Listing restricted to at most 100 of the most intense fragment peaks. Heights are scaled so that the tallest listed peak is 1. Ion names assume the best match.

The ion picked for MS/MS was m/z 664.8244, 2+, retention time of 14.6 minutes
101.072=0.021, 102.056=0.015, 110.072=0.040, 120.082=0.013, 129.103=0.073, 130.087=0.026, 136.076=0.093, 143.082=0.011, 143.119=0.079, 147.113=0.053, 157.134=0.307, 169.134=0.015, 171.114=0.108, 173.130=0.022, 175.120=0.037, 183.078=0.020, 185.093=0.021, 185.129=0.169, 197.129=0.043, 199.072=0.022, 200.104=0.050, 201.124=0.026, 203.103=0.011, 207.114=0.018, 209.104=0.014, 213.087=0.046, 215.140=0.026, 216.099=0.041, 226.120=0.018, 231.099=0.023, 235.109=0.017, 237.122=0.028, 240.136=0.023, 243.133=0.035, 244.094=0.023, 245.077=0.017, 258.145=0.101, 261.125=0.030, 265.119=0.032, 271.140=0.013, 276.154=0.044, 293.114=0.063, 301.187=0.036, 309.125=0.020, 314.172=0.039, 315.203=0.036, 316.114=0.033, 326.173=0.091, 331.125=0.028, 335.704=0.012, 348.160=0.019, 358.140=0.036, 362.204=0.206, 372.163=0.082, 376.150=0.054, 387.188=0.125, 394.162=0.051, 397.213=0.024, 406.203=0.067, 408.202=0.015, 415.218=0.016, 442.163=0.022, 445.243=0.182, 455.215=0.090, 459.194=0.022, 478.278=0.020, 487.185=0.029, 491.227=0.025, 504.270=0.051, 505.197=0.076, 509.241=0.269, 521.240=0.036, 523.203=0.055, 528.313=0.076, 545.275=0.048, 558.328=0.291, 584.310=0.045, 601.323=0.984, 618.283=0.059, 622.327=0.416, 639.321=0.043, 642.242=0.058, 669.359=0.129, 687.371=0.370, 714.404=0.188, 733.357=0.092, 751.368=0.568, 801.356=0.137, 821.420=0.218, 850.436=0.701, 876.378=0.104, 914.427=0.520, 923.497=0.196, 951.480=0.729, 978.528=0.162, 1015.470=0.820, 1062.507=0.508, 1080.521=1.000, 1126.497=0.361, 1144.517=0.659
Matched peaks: {"imm. Q": 101.07, "imm. E": 102.06, "y1-H2O": 129.10, "y1-NH3": 130.09, "imm. Y": 136.08, "y1": 147.11, "a2": 157.13, "b2": 185.13, "y2-NH3": 258.15, "b3": 314.17, "internal LM[+15.9949]S": 348.16, "y3": 362.20, "internal ETY-H2O": 376.15, "internal ETY": 394.16, "b4-H2O": 397.21, "b4": 415.22, "y4-CH4SO": 445.24, "y4-H2O": 491.23, "y4": 509.24, "internal ETYE": 523.20, "y5-CH4SO": 558.33, "y5": 622.33, "y6-CH4SO": 687.37, "y6-H2O": 733.36, "y6": 751.37, "y7-CH4SO": 850.44, "y7": 914.43, "y8-CH4SO": 951.48, "y9-CH4SO": 1080.52, "y9": 1144.52}
Putative peptide: AIETYELM[+15.9949]SQK, probability 99%
Theoretical neutral mass: 1327.6330 Da | Intensity explained: 54% | Protein: Ribonucleoside-diphosphate reductase (BN1205_013310, B9PYC5) | Location: 243-253 | Order not shown by the fragments: A1-I2, S9-Q10

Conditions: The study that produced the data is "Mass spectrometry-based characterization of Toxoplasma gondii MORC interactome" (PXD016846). Organisms in this study: Toxoplasma gondii RH and Toxoplasma gondii PRU. Experimental condition: genotype: HA-Flag-tagged MORC, ku80 knockout; material: parasite cell extract, affinity purified eluate gel band; treatment: anti-FLAG pull-down of MORC. Cleaved with trypsin.